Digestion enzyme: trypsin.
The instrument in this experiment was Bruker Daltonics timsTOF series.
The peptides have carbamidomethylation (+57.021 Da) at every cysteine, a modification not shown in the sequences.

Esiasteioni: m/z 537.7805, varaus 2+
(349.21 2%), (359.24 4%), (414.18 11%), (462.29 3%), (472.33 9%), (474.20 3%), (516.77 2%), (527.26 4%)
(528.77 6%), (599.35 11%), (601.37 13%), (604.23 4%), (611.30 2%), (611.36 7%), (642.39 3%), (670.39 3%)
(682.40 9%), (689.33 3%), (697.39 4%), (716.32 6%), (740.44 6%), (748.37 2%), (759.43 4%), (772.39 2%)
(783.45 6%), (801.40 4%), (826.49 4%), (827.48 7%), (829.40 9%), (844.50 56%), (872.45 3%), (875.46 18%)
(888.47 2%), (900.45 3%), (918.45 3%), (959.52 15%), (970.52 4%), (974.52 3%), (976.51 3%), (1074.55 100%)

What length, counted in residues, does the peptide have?
A total of 9 residues.

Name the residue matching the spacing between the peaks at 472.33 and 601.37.
A gap of 129.04 fits glutamate (E), residue mass 129.04.

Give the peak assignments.
1074.55 (prec), 844.50 (y7), 959.52 (y8), 601.37 (y5), 829.40 (b7), 472.33 (y4), 827.48 (y7-NH3), 528.77 (prec-H2O++), 740.44 (y6-NH3), 716.32 (b6), 801.40 (a7), 826.49 (y7-H2O), 359.24 (y3), 872.45 (a8), 474.20 (b4), 900.45 (b8)

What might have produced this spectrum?
DDSRELLAR
Confidence in the match: confident, 99%
Next best: nothing close

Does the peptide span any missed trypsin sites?
Yes, 1: after R4.